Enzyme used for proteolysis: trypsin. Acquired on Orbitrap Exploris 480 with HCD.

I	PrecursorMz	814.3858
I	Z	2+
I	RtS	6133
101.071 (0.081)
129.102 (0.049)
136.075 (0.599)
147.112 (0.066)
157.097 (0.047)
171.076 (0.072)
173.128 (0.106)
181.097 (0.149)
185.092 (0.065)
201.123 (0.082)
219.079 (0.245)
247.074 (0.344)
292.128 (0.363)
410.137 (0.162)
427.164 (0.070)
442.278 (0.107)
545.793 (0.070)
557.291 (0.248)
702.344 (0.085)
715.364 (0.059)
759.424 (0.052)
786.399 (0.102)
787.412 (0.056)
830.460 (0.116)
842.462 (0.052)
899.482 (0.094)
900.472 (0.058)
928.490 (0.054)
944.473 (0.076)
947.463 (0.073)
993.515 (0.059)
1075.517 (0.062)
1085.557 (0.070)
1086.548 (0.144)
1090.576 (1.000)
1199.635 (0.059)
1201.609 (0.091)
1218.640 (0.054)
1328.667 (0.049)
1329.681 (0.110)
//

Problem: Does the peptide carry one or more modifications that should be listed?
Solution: Modifications to report: none.

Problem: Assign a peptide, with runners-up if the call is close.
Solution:
1. DMYQPYAQELLEK - secure, 99%

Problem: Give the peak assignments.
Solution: 1090.576 = y9, 136.075 = imm Y, 292.128 = YQ internal, 247.074 = b2, 219.079 = a2, 410.137 = b3, 830.460 = y7, 1201.609 = y10-NH3, 702.344 = PYAQEL internal, 101.071 = imm Q, 545.793 = y9++, 147.112 = y1, 993.515 = y8, 1218.640 = y10, 759.424 = y6, 129.102 = y1-H2O
Probable co-eluting peptide: SPNPFWLASAPPTDK (2+), giving 185.092 = b2, 557.291 = y5, 715.364 = y7, 786.399 = y8, 899.482 = y9, 1085.557 = y10, 1329.681 = y12